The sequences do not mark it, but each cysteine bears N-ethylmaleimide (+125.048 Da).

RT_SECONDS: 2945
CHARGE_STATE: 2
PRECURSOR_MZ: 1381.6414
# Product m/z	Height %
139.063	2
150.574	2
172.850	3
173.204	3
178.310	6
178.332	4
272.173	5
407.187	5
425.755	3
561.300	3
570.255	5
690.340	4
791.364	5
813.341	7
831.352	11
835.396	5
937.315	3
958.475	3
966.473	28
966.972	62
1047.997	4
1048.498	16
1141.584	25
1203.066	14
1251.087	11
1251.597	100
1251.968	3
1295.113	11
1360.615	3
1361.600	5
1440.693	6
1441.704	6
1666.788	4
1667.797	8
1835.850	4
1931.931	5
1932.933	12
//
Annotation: 272.173 (y2) | 561.300 (y5) | 570.255 (PPPDY internal) | 690.340 (y6) | 813.341 (b8-18) | 831.352 (b8) | 966.473 (y19^2) | 966.972 (y19^2 isotope) | 1047.997 (y20^2) | 1141.584 (y11) | 1251.087 (y24^2) | 1440.693 (y14) | 1441.704 (y14 isotope) | 1666.788 (y16) | 1931.931 (y19) | 1932.933 (y19 isotope)
Putative IDs:
#1 SSSPPPDYPPAPEPSDPSPAVESTTPR, probable, 90%
Bonds covered: 9 of 26; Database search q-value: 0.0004; Source protein: BY PROTMAP: gi|472588549|gb|EMS26021.1| DUF726 domain protein [Rhodosporidium toruloides NP11] gi|647396338|emb|CDR38427.1| RHTO0S03e09406g1_1 [Rhodosporidium toruloides] (FGENESH: predicted gene_1.484, A0A0K3C703); Position in protein: 369-395; Protein's organism: Rhodotorula toruloides; Stretches of unproven order: P4-D7, P9-A11, P12-E13, P14-D16, P17-V21, S23-T25, P26-R27

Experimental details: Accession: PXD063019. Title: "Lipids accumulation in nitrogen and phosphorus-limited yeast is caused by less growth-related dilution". The study's record names Yarrowia lipolytica and Rhodotorula toruloides. The sample: strain: IFO0880; material: cells; method: label-free data-dependent acquisition, Orbitrap Fusion Lumos. Digestion: trypsin. Fragmented using HCD.